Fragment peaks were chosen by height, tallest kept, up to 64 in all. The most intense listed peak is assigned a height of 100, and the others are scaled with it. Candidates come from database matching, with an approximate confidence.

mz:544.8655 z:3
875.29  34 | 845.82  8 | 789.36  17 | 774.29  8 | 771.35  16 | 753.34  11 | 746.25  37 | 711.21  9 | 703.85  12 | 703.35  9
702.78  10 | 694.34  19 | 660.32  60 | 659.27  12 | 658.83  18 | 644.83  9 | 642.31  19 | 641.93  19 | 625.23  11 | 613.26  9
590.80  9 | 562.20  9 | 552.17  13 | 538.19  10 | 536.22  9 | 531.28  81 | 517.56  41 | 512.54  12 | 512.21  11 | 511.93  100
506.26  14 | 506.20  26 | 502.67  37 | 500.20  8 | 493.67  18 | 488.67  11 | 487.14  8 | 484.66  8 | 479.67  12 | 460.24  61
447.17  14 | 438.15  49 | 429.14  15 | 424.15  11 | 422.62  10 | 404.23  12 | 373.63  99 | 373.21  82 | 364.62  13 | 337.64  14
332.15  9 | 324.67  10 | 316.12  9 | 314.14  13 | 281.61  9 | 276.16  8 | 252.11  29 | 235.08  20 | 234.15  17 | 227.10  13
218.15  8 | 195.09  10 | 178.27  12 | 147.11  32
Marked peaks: 147.11 y1+, 195.09 b2+, 227.10 internal PE, 276.16 y2+, 281.61 b5++, 314.14 b3-H2O+, 316.12 b6-H3PO4++, 332.15 b3+, 373.21 y3+, 373.63 b7-H3PO4++, 422.62 b7++, 438.15 b8-H3PO4++, 447.17 b4+, 460.24 y4+, 487.14 b8++, 502.67 b9-H3PO4++, 512.21 precursor-H3PO4+++, 512.54 precursor-H3PO4+++ 13C, 531.28 y5+, 538.19 b10-H3PO4++, 562.20 b5+, 642.31 y6-H2O+, 660.32 y6+, 746.25 b7-H3PO4+, 771.35 y7-H2O+, 789.36 y7+, 875.29 b8-H3PO4+
Call: GHHDDS(ph)DEEASPEK, very high
PTMs: phosphorylation on S6
Theoretical neutral mass: 1631.5737 Da
Precursor mass error: +0.6 ppm
Observed mass: 1631.575 Da
Residues the ladder does not order: G1-H2, S6-D7

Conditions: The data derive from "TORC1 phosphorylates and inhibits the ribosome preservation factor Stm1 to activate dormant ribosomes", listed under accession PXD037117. Species listed for the study: Saccharomyces cerevisiae and Homo sapiens. Conditions of this sample: extract: phosphopeptides (Fe(III)-IMAC enrichment). The spectra were recorded on Orbitrap Fusion Lumos.